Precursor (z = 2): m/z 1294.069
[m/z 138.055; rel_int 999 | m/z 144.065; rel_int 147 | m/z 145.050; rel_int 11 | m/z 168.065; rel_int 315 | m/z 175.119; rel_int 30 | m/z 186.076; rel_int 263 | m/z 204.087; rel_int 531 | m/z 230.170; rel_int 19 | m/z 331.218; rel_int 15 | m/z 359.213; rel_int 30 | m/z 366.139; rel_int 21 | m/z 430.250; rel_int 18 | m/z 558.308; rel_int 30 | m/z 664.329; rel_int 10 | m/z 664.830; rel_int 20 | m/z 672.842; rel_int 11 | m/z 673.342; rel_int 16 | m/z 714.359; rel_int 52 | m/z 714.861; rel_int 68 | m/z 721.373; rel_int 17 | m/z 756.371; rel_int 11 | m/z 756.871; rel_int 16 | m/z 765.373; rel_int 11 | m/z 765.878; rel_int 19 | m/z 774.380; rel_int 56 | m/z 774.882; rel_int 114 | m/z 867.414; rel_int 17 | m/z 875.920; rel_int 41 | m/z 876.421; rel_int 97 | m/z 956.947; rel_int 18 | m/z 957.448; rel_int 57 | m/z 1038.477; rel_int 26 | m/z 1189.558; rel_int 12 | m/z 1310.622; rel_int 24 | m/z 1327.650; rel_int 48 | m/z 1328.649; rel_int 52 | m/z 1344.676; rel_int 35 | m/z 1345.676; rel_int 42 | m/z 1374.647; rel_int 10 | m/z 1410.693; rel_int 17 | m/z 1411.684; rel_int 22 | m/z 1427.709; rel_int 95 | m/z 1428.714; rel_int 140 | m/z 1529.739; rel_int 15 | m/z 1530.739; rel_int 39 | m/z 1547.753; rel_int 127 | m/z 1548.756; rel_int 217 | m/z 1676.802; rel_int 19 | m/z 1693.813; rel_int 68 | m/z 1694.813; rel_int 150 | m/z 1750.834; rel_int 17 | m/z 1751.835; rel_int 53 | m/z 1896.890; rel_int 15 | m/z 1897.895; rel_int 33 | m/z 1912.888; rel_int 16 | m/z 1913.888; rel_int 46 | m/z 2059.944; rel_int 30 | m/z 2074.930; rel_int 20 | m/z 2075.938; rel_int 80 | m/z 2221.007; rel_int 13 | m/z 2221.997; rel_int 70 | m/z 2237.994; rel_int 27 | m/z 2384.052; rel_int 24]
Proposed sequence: (tmt)-EAQYN(HexNAc3Hex3Fuc1)STFR as its M+1 isotope
Probability correct: 90%
Chemical formula: C104[13C]4H169N18[15N]O53
Intensity explained: 80%
Backbone bonds with an ion: 5 of 8
Ions assigned:
138.055  ox HexNAc fragment
144.065  ox HexNAc fragment
168.065  ox HexNAc-2H2O
175.119  y1
186.076  ox HexNAc-H2O
204.087  ox HexNAc
230.170  intact tag
331.218  a1
359.213  b1
366.139  ox HexHexNAc
430.250  b2
558.308  b3
672.842  Y0++
673.342  Y0++ 13C
721.373  b4
774.380  Y1++
774.882  Y1++ 13C
875.920  Y2++
876.421  Y2++ 13C
956.947  Y3++
957.448  Y3++ 13C
1344.676  Y0
1345.676  Y0 13C
1547.753  Y1
1548.756  Y1 13C
1693.813  Y1+Fuc
1694.813  Y1+Fuc 13C
1750.834  Y2
1751.835  Y2 13C
1896.890  Y2+Fuc
1897.895  Y2+Fuc 13C
1912.888  Y3
1913.888  Y3 13C
2074.930  Y4
2075.938  Y4 13C

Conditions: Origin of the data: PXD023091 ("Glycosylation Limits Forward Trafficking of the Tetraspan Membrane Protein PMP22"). Source organism: Homo sapiens. Sample conditions: strain: HEK293; material: cell lysate; treatment: anti-myc co-immunoprecipitation (PMP22 bait); extract: anti-myc immunoprecipitate; method: TMT 6-plex, MudPIT LC-MS/MS. The protease used was trypsin. How were the ions fragmented? By HCD.